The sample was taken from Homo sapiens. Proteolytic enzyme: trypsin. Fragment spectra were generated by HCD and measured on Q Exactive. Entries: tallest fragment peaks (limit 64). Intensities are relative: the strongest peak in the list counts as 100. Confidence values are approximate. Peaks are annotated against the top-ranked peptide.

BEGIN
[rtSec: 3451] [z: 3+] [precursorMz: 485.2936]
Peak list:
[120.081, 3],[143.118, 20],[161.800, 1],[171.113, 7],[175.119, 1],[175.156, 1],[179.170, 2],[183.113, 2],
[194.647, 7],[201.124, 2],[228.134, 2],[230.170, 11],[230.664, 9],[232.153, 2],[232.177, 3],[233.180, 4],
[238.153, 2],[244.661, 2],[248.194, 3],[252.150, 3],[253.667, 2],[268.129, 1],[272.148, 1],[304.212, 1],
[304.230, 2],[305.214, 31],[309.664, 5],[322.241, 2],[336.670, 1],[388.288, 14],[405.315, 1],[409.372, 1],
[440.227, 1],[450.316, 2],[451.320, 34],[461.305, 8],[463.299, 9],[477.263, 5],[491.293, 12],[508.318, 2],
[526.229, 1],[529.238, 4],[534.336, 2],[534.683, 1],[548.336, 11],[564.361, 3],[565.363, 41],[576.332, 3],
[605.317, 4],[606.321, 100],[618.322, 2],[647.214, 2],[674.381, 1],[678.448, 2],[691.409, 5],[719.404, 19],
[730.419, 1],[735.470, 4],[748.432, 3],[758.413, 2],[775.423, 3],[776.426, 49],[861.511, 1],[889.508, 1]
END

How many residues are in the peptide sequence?
7 residues.

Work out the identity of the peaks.
451.320 (y1 +K(tmtpro)); 565.363 (y2 +N); 678.448 (y3 +L); 735.470 (y4 +G); 491.293 (b1 +(tmtpro)-W); 606.321 (b2 +D); 719.404 (b3 +L); 776.426 (b4 +G); 889.508 (b5 +L); 548.336 (y2-NH3); 758.413 (b4-H2O); 463.299 (a1); 691.409 (a3); 748.432 (a4); 861.511 (a5); 143.118 (internal LG-CO); 171.113 (internal LG); 228.134 (internal LN); 305.214 (cleaved tag)

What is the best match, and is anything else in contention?
(tmtpro)-WDLGLNK(tmtpro) (0.99)